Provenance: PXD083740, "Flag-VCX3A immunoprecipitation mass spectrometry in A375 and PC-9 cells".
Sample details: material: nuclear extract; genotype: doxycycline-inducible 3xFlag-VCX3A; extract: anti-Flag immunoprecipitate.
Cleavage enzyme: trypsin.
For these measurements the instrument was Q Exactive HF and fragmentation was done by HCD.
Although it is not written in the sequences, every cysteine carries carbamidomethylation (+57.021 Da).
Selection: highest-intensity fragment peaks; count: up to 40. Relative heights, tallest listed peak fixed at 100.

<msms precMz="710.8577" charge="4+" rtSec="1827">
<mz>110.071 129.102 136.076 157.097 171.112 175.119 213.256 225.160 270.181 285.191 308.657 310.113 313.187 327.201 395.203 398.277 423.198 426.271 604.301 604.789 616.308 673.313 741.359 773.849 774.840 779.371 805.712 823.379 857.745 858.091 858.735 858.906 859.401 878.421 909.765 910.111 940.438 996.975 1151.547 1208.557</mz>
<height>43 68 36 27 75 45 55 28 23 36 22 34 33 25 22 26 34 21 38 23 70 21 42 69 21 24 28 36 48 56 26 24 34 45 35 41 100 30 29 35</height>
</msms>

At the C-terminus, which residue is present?
Arginine, symbol R.

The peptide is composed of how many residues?
27 residues long.

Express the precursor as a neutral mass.
2839.402 Da, obtained as 4 × (m/z − 1.00728).

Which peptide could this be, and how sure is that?
IGVGVIDGHIYAVGGSHGCIHHNSVER (0.99)

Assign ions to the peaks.
110.071: Imm-H
129.102: internal GV-CO
136.076: Imm-Y
157.097: internal GV
171.112: b2+
175.119: y1+
270.181: b3+
310.113: internal DGH
313.187: internal GVGV
327.201: b4+
398.277: a5+
423.198: internal IDGH
426.271: b5+
604.301: y5+
604.789: y10++
673.313: y11++
741.359: y6+
773.849: y14++
805.712: y22+++
823.379: y15++
857.745: y24+++
858.906: y16++
859.401: y16++ isotope
878.421: y7+
909.765: y26+++
940.438: y17++
996.975: y18++
1151.547: y9+
1208.557: y10+